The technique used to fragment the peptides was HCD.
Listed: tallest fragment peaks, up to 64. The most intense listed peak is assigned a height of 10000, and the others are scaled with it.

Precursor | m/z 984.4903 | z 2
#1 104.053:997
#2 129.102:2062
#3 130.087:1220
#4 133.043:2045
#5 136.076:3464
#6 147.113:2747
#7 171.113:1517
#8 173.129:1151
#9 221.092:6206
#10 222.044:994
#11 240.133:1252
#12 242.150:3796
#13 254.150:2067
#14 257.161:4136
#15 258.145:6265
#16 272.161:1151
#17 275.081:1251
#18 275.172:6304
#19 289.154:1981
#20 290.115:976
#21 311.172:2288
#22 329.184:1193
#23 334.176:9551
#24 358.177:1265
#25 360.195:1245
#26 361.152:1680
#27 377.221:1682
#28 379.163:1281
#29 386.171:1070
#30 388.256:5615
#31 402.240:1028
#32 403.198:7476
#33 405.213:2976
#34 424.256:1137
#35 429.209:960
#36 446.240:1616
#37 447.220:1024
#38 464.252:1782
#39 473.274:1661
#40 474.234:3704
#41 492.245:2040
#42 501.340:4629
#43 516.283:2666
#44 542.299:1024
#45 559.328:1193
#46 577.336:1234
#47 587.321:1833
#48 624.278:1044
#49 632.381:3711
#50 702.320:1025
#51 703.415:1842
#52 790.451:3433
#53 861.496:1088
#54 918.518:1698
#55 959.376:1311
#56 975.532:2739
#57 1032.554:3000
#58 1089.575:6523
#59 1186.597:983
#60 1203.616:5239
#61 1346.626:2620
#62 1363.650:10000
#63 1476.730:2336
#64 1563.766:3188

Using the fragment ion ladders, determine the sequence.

In neutral form, the 2+ precursor at m/z 984.4903 has a mass of 1966.966 Da.

y ladder, starting at 19.018 for water plus a proton, read from the C-terminus:
y1 147.113: +128.095 = K
y2 275.172: +128.059 = Q
y3 388.256: +113.084 = L/I
y4 501.340: +113.084 = L/I
y5 632.381: +131.041 = M
y6 703.415: +71.034 = A
y7 790.451: +87.036 = S
y(n) 975.532: +185.081 = a gap that fits A + N, or G + Q (order open)
y(n) 1032.554: +57.022 = G
y(n) 1089.575: +57.021 = G
y(n) 1203.616: +114.041 = N
y(n) 1363.650: +160.034 = C(+57.02)
y(n) 1476.730: +113.080 = L/I
y(n) 1563.766: +87.036 = S
From the last y ion up to MH+: 404.21 = an unread stretch

Reading from the N-terminal end, the b series starts at a proton (1.007):
b2 221.092: +220.085 = a gap that fits G + Y (order open)
b3 334.176: +113.084 = L/I
b4 405.213: +71.037 = A
b5 492.245: +87.032 = S

So far the sequence reads [220.085 Da]LASLC(+57.02)NGG[185.081 Da]SAMLLQK, with masses in place of the unread parts. L is written for L/I.

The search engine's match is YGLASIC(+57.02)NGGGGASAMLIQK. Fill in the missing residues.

220.085: YG, 220.085 by calculation
185.081: GGA, 185.080 by calculation
Calculated mass 1966.960 Da; observed 1966.966 Da.

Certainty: 0.99
Identified fragments:
147.113  y1
275.172  y2
388.256  y3
501.340  y4
632.381  y5
703.415  y6
790.451  y7
975.532  y10
1032.554  y11
1089.575  y12
1203.616  y13
1363.650  y14
1476.730  y15
1563.766  y16
221.092  b2
334.176  b3
405.213  b4
492.245  b5
129.102  y1-18
130.087  y1-17
257.161  y2-18
258.145  y2-17
1186.597  y13-17
1346.626  y14-17
474.234  b5-18
587.321  b6-18
377.221  a4
464.252  a5
171.113  int. GL
242.150  int. IQ
254.150  int. LAS-18
272.161  int. LAS
275.081  int. C(+57.02)N
290.115  int. SAM
329.184  int. GLAS
361.152  int. SIC(+57.02)
104.053  Imm-M
133.043  Imm-C(cam)
136.076  Imm-Y